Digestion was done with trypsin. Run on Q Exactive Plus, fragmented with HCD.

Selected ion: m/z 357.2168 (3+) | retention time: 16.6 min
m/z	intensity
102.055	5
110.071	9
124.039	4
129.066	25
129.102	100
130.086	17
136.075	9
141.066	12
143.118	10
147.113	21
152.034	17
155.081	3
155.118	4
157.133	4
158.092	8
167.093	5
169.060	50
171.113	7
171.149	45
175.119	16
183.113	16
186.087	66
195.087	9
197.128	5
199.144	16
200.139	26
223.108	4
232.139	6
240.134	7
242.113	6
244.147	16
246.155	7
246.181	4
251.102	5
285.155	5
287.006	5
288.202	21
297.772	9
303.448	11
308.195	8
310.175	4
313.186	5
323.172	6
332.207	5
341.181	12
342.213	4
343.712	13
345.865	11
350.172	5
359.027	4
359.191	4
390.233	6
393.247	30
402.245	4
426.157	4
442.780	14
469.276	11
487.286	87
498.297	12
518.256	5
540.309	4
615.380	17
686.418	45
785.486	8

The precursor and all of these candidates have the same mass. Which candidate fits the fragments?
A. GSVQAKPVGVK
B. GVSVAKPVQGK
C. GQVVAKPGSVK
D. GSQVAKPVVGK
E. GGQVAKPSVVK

Candidate C.

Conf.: 0.99
Annotation:
129.10,y1-H2O
130.09,y1-NH3
143.12,VA-CO internal
147.11,y1
155.08,PG internal
158.09,a2
169.06,b2-NH3
171.11,VA internal
171.15,VV-CO internal
186.09,b2
199.14,VV internal
200.14,AK internal
242.11,PGS internal
244.15,y5++
246.18,y2
285.16,b3
308.20,y6++
341.18,PGSV internal
343.71,y7++
390.23,y4
393.25,y8++
442.78,y9++
469.28,y5-H2O
487.29,y5
498.30,y10-NH3++
615.38,y6
686.42,y7
785.49,y8